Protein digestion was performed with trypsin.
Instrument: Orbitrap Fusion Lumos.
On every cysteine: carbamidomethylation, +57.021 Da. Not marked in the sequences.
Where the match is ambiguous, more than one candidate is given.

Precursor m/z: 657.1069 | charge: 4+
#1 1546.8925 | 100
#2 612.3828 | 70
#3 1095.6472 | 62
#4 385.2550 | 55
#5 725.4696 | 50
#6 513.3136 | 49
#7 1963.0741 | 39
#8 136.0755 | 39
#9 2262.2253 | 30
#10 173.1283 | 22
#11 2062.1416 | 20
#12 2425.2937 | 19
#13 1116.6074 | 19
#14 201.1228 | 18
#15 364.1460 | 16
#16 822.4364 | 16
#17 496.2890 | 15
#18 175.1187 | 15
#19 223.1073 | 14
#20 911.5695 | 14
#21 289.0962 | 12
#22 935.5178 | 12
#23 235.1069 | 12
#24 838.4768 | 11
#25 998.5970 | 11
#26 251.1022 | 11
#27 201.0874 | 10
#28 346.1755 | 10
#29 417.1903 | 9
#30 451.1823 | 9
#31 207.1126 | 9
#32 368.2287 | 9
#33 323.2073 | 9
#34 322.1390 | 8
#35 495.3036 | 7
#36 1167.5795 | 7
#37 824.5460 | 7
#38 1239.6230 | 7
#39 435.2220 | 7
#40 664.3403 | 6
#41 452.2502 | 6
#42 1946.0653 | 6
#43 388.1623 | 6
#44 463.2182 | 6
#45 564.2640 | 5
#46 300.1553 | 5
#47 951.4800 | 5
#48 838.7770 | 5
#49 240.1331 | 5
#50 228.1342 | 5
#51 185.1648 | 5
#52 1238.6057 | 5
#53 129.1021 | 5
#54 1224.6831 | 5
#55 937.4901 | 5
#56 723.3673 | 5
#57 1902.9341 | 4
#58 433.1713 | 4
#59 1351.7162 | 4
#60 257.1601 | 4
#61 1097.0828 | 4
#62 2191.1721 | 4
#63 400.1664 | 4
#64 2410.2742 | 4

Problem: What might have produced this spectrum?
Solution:
* LSYAEVCQKPPKEPSSVLVQPLR 0.99

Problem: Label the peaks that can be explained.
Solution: y1 at 175.1187, y3 at 385.2550, y4 at 513.3136, y4^2+ at 257.1601, y5 at 612.3828, y6 at 725.4696, y8 at 911.5695, y9 at 998.5970, y10 at 1095.6472, y11 at 1224.6831, y14 at 1546.8925, y17 at 1963.0741, y18 at 2062.1416, y19 at 2191.1721, y20 at 2262.2253, y21 at 2425.2937, b2 at 201.1228, b4 at 435.2220, b5 at 564.2640, y3-NH3 at 368.2287, y4-H2O at 495.3036, y4-NH3 at 496.2890, y17-NH3 at 1946.0653, b3-H2O at 346.1755, a2 at 173.1283, internal-AE at 201.0874, internal-YA-CO at 207.1126, internal-SY-CO at 223.1073, internal-VQ at 228.1342, internal-YA at 235.1069, internal-SY at 251.1022, internal-CQ at 289.0962, internal-AEV at 300.1553, internal-SYA at 322.1390, internal-KPP at 323.2073, internal-VCQ at 388.1623, internal-CQK at 417.1903, internal-SYAE at 451.1823, internal-PPKE at 452.2502, internal-YAEV at 463.2182, imm. Y at 136.0755

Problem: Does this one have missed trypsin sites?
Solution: 1, C-terminal to K12.

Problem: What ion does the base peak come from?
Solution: m/z 1546.8925 is assigned as y14, that is, the last 14 residues (PPKEPSSVLVQPLR), charge 1+.